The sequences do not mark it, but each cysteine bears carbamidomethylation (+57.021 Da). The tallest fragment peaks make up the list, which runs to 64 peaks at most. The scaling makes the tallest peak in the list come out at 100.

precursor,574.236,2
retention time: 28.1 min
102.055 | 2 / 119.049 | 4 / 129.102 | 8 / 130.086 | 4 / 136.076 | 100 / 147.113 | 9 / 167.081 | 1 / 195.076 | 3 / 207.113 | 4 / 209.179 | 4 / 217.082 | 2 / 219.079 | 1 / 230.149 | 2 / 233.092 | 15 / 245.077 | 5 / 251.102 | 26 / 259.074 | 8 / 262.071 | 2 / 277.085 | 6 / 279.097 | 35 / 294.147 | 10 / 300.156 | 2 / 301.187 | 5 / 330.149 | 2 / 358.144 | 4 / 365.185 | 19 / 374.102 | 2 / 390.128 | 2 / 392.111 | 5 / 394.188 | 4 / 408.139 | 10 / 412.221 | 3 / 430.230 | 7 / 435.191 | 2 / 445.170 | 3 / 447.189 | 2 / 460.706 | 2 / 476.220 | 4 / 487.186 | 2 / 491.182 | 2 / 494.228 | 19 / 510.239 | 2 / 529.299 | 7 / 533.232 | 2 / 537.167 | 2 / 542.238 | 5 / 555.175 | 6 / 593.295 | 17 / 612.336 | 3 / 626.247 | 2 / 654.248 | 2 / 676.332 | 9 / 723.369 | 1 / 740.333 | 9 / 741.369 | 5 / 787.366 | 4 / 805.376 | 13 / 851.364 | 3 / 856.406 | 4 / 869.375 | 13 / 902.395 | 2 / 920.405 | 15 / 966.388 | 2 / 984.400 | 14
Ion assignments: 136.08: immonium Y, 279.10: b2+, 251.10: a2+, 494.23: y4+, 365.19: y3+, 593.30: y5+, 920.41: y8-CH4SO+, 984.40: y8+, 805.38: y7-CH4SO+, 869.38: y7+, 294.15: y2+, 408.14: b3+, 676.33: y6-CH4SO+, 740.33: y6+, 147.11: y1+, 259.07: internal EM[Oxidation]-H2O, 129.10: y1-H2O+, 529.30: y5-CH4SO+, 430.23: y4-CH4SO+, 277.09: internal EM[Oxidation], 555.18: b4+, 542.24: prec-CH4SO++, 301.19: y3-CH4SO+, 245.08: internal DE, 392.11: internal DEM[Oxidation], 476.22: y4-H2O+, 130.09: y1-NH3+, 851.36: y7-H2O+, 537.17: b4-H2O+, 230.15: y2-CH4SO+, 390.13: b3-H2O+, 491.18: internal DEM[Oxidation]V, 102.06: immonium E, 217.08: internal DE-CO, 966.39: y8-H2O+, 626.25: a5+, 435.19: y7++, 654.25: b5+, 447.19: internal M[Oxidation]VEA, 300.16: internal VEA, 374.10: internal DEM[Oxidation]-H2O, 219.08: internal AM[Oxidation]
Ranked matches:
1. YDEM[Oxidation]VEAM[Oxidation]K (confidence 99%)
Mods: oxidation on M4 and oxidation on M8; Theoretical neutral mass: 1146.4573 Da; Share of listed intensity explained: 85%; Bonds covered: 8 of 8; Neutral mass: 1146.457 Da; Residues whose order the peaks leave open: none

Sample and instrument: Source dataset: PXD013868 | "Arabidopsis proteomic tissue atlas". Sampled organism(s): Arabidopsis thaliana. Conditions of this sample: strain: Columbia-0; genotype: wild type. Protease for the digest: trypsin. Fragmentation: HCD; instrument: Q Exactive HF.